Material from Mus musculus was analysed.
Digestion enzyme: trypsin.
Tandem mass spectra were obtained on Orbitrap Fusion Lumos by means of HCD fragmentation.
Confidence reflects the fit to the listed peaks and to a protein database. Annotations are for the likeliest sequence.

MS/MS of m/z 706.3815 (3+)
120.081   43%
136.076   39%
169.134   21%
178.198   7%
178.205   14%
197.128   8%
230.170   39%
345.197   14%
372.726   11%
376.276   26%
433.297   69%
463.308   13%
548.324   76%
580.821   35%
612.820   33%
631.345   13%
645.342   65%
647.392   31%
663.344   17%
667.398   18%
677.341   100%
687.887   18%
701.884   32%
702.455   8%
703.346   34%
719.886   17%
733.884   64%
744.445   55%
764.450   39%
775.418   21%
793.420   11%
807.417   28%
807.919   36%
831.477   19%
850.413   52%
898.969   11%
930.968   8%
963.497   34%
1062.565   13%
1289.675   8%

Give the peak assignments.
376.276 = y1 | 463.308 = y2 | 667.398 = y4 | 764.450 = y5 | 345.197 = b1 | 703.346 = b5 | 850.413 = b6 | 963.497 = b7 | 1062.565 = b8 | 120.081 = imm(F) | 136.076 = imm(Y) | 230.170 = intact tag

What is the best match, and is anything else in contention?
(tmt)-DEGTAFLVYGAPGFSK(tmt) (confidence 99%)
Likely also present: (tmt)-DK(tmt)PM(ox)YDEIFYTLSPVDGK(tmt), 4+, precursor 706.13. Ions: 433.297 = y2 | 548.324 = y3 | 647.392 = y4 | 702.455 = b2 | 744.445 = y5 | 831.477 = y6